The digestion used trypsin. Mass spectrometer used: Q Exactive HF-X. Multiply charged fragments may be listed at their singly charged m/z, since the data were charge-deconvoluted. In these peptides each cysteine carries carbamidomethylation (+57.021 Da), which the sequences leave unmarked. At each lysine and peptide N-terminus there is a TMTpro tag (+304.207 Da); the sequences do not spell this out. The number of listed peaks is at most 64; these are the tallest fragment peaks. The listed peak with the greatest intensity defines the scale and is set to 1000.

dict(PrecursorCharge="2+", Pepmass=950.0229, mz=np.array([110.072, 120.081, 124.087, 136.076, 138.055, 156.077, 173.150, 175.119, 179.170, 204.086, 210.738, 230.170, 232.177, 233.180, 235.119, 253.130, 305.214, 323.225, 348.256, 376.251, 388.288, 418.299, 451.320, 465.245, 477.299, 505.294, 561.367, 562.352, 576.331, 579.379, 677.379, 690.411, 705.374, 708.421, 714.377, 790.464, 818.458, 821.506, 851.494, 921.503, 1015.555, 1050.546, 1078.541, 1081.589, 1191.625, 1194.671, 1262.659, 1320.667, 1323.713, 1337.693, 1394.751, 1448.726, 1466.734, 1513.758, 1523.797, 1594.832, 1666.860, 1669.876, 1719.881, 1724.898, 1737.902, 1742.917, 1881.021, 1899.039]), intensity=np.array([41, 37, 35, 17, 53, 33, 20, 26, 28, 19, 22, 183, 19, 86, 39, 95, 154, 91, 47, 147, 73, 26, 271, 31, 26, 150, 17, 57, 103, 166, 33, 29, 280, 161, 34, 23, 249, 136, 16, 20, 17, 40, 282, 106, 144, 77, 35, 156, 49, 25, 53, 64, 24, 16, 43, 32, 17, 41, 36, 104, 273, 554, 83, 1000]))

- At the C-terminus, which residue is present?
  Lysine (K)

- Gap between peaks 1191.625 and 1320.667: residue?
  The residue mass of glutamate (E) is 129.043, which matches the gap of 129.042.

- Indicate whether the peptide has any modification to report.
  The answer is no.

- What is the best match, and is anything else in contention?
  {"AEAELMELEQK": 0.99}

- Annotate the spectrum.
  451.320: y1+, 579.379: y2+, 708.421: y3+, 821.506: y4+, 1081.589: y6+, 1194.671: y7+, 1323.713: y8+, 1394.751: y9+, 1523.797: y10+, 376.251: b1+, 505.294: b2+, 576.331: b3+, 705.374: b4+, 818.458: b5+, 1078.541: b7+, 1191.625: b8+, 1320.667: b9+, 1448.726: b10+, 561.367: y2-H2O+, 562.352: y2-NH3+, 690.411: y3-H2O+, 348.256: a1+, 477.299: a2+, 677.379: a4+, 790.464: a5+, 1050.546: a7+, 1899.039: p+, 305.214: whole tag

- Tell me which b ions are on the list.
  b1, b2, b3, b4, b5, b7, b8, b9 and b10.

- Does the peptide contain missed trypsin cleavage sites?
  Count: 0.

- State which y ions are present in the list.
  y1, y2, y3, y4, y6, y7, y8, y9 and y10.